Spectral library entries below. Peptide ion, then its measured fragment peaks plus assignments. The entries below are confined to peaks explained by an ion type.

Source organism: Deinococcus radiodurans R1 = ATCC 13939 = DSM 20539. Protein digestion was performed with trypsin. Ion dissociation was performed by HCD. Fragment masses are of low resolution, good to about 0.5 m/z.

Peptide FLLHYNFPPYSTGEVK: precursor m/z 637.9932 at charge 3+
<peaks>
ion 620.45: 100 (y6)
ion 880.48: 51 (y8)
ion 788.64: 50 (b6)
ion 935.58: 40 (b7)
ion 881.48: 27 (y8 isotope)
ion 246.34: 25 (y2)
ion 261.26: 24 (b2)
ion 977.68: 22 (y9)
ion 511.33: 21 (b4)
ion 375.35: 19 (y3)
</peaks>
Assignment confidence: 0.99